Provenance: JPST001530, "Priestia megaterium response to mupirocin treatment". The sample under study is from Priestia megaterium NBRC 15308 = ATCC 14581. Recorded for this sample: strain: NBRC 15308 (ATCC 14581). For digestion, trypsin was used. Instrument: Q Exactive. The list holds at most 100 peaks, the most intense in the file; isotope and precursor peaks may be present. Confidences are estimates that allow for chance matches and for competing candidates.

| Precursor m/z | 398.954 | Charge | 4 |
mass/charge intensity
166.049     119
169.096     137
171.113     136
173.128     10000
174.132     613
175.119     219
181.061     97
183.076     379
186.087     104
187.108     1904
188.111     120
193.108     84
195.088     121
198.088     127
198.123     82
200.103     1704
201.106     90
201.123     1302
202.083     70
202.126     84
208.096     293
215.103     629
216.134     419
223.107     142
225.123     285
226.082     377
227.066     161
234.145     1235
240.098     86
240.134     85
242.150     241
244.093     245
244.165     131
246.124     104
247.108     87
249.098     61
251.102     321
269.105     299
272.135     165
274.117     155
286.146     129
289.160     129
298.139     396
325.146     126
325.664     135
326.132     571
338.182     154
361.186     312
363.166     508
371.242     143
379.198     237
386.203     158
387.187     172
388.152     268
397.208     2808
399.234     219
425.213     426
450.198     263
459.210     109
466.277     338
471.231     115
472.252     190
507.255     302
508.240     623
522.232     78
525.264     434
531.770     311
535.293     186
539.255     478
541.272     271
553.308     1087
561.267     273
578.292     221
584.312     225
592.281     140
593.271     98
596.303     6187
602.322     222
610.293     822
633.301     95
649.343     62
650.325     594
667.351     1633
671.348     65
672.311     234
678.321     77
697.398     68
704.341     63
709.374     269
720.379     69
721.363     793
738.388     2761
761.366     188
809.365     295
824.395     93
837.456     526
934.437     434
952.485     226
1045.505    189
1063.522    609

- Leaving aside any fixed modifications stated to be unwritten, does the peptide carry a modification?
  No, none to report.

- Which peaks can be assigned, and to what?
  y4 at 541.272; y5 at 672.311; y6 at 809.365; b2 at 201.123; b4 at 472.252; b6 at 671.348; y3-H2O at 386.203; y3-NH3 at 387.187; b11-H2O(2+) at 650.325; a2 at 173.128; int. RDQA at 471.231; a2 iso1 at 174.132; b2 iso1 at 202.126

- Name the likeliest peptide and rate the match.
  SLRDQALHMHQEK
Chance of being right: 99%

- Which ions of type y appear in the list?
  y4, y5 and y6.

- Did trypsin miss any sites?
  1 found, after R3.

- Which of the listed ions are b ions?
  b2, b4 and b6.